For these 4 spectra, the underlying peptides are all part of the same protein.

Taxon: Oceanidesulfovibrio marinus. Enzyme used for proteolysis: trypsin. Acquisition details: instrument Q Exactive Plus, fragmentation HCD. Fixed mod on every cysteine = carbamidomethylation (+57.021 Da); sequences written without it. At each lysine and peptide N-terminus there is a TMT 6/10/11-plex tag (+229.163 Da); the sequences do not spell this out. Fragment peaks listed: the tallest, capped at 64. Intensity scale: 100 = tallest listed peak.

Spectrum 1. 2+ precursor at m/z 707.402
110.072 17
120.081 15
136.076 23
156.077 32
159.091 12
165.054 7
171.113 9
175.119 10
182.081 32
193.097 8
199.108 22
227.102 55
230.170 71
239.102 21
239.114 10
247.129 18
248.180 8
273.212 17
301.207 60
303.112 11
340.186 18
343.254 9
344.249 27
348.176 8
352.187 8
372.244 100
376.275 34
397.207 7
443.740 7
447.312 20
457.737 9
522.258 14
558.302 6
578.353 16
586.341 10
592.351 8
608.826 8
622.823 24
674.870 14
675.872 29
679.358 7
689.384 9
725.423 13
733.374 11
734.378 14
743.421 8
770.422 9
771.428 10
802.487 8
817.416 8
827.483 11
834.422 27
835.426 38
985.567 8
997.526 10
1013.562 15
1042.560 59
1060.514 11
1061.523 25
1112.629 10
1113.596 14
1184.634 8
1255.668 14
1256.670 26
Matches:
- AAPGYFMAK: 0.99
Marked peaks: 376.275 = y1, 447.312 = y2, 578.353 = y3, 725.423 = y4, 1042.560 = y7, 1113.596 = y8, 301.207 = b1, 372.244 = b2, 689.384 = b5, 273.212 = a1, 344.249 = a2, 120.081 = imm(F), 136.076 = imm(Y), 230.170 = cleaved tag

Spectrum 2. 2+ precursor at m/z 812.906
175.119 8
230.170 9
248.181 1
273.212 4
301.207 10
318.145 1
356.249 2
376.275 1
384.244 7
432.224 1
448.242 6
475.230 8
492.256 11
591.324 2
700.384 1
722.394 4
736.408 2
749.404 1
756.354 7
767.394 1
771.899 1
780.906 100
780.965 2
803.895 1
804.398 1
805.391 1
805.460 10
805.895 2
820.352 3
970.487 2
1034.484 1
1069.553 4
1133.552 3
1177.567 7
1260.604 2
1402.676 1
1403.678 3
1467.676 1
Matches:
- AM[Oxidation]PCDTLVPGYR: 0.99
Marked peaks: 175.119 = y1, 492.256 = y4, 591.324 = y5, 805.460 = y7, 1177.567 = y10, 301.207 = b1, 448.242 = b2, 820.352 = b5, 1034.484 = b7, 1133.552 = b8, 475.230 = y4-NH3, 1260.604 = y11-CH4SO, 384.244 = b2-CH4SO, 756.354 = b5-CH4SO, 970.487 = b7-CH4SO, 1069.553 = b8-CH4SO, 273.212 = a1, 780.906 = parent-CH4SO++, 803.895 = parent-H2O++, 804.398 = parent-NH3++, 318.145 = int(PGY), 230.170 = cleaved tag

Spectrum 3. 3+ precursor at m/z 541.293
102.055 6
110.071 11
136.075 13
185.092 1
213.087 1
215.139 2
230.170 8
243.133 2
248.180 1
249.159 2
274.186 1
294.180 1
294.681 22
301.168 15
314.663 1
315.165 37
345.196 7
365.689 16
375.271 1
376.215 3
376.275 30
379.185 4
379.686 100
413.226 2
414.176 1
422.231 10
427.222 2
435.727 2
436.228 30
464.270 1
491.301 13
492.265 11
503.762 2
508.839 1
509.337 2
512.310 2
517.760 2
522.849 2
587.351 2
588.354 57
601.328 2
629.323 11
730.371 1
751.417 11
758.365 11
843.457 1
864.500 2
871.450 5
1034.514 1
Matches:
- DFHELYPDK: 0.99
Marked peaks: 376.275 = y1, 491.301 = y2, 588.354 = y3, 294.681 = y3++, 751.417 = y4, 376.215 = y4++, 864.500 = y5, 345.196 = b1, 492.265 = b2, 629.323 = b3, 315.165 = b3++, 758.365 = b4, 379.686 = b4++, 871.450 = b5, 436.228 = b5++, 1034.514 = b6, 517.760 = b6++, 427.222 = b5-H2O++, 464.270 = a2, 601.328 = a3, 730.371 = a4, 843.457 = a5, 185.092 = int(PD-CO), 213.087 = int(PD), 215.139 = int(EL-CO), 243.133 = int(EL), 414.176 = int(FHE), 102.055 = imm(E), 110.071 = imm(H), 136.075 = imm(Y), 230.170 = cleaved tag

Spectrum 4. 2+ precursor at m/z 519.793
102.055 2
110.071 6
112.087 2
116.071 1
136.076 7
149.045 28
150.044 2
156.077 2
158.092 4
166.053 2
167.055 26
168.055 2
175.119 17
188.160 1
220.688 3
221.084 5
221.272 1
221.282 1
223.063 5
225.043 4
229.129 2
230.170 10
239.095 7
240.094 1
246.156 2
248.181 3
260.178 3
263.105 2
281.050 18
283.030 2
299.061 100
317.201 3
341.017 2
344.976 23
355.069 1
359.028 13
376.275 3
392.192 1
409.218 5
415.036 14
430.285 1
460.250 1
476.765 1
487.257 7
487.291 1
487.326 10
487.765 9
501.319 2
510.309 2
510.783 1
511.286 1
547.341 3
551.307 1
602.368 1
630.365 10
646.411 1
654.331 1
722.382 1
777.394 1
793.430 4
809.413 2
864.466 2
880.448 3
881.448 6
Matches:
- SIAEYAR: 0.99
Marked peaks: 175.119 = y1, 246.156 = y2, 409.218 = y3, 722.382 = y6, 317.201 = b1, 430.285 = b2, 501.319 = b3, 630.365 = b4, 793.430 = b5, 864.466 = b6, 158.092 = y1-NH3, 229.129 = y2-NH3, 392.192 = y3-NH3, 602.368 = a4, 510.783 = parent-H2O++, 102.055 = imm(E), 112.087 = imm(R-NH3), 136.076 = imm(Y), 230.170 = cleaved tag, 511.286 = parent-H2O++ M+1

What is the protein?
Alpha-1,4 glucan phosphorylase (DQK91_00720, A0A6P1ZKK9).

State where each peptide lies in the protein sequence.
AMPCDTLVPGYR (237-248), DFHELYPDK (481-489), AAPGYFMAK (621-629), SIAEYAR (829-835).

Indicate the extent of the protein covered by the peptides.
Residue count: 37 covered of 843 total (4%).